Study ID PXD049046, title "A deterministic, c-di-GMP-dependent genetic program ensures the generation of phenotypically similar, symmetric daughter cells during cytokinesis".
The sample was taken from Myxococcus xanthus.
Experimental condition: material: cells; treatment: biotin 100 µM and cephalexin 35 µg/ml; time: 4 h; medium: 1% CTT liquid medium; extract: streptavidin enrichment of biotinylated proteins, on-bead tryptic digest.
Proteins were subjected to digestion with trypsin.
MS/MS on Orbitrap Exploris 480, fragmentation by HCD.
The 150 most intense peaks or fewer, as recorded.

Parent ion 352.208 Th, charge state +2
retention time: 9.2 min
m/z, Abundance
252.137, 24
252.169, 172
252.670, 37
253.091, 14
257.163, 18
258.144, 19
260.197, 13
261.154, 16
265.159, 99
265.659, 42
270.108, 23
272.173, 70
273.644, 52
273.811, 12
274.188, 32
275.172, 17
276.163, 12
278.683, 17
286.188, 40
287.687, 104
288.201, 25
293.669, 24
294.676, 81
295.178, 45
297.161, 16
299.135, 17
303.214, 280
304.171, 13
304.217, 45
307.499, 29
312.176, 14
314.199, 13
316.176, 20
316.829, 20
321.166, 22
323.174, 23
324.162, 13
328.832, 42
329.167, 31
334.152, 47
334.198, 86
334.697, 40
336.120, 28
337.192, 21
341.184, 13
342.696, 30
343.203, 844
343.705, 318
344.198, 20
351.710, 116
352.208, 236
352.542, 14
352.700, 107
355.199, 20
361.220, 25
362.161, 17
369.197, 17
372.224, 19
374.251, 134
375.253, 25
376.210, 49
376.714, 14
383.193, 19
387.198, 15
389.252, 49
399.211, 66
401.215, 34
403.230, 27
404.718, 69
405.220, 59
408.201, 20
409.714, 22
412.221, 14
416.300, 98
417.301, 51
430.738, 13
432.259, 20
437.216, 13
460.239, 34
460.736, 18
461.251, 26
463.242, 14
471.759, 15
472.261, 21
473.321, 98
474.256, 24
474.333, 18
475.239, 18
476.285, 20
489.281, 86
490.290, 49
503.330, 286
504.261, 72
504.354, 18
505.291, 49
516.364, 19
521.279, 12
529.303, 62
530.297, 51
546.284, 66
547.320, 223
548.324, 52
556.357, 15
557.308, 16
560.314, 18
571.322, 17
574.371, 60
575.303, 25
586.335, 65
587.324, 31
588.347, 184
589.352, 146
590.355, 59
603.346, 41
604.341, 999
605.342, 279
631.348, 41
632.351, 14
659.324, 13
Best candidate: VGGTTIR (confidence 98%)
Mods: none | Monoisotopic mass: 702.4024 Da | Explained intensity: 45% | Residues the ladder does not order: none
Peak labels:
mz,ion
604.341,y6+
343.203,precursor-H2O++
343.705,precursor-H2O++ 13C
605.342,y6+ 13C
352.208,precursor++
547.320,y5+
265.159,y5-H2O++
586.335,y6-H2O+
529.303,b6+
548.324,y5+ 13C
530.297,y5-NH3+
389.252,y3+
490.290,y4+
265.659,y5-H2O++ 13C
587.324,y6-NH3+
288.201,y2+
293.669,y6-H2O++
372.224,y3-NH3+
297.161,b4-H2O+